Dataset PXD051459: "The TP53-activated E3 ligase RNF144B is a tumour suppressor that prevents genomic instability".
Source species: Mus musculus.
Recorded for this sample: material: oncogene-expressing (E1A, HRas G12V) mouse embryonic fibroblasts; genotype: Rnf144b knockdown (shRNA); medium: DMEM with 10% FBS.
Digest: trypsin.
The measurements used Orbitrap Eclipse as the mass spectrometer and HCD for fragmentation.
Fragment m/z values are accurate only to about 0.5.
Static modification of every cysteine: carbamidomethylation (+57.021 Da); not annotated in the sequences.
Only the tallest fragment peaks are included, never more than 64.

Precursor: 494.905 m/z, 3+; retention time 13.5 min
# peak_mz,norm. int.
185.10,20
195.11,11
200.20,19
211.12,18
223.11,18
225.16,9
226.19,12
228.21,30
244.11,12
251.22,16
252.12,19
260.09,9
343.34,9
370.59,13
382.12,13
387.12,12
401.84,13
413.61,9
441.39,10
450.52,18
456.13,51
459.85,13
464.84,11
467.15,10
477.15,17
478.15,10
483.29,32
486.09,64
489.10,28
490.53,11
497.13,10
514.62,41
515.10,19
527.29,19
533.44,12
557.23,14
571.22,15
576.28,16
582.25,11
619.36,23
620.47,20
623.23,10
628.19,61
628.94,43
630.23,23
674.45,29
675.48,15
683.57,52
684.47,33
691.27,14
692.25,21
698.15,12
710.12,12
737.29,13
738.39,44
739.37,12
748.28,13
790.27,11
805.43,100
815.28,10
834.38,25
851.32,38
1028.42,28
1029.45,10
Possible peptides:
#1 VQNIGHCFGHSAR [99%]
Modified residues: only the fixed ones | Molecular formula: C62H95N23O18S | Calculated monoisotopic mass: 1481.6946 Da | Share of listed intensity explained: 32% | Bond coverage: 8 of 12 | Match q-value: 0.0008 | Organism: Mus musculus | Precursor neutral mass: 1481.693 Da | Stretches of unproven order: G9-R13
Annotated peaks:
- y5, 527.29
- y6, 674.45
- y7, 834.38
- y8²⁺, 486.09
- y9, 1028.42
- y9²⁺, 514.62
- y10²⁺, 571.22
- y11²⁺, 628.19
- y12²⁺, 692.25
- b2-NH3, 211.12
- a2, 200.20
- b2 or y2-H2O, 228.21
- b11²⁺ or y11-H2O²⁺, 619.36
- p-H2O³⁺, 489.10
- y6+i, 675.48
- y9+i, 1029.45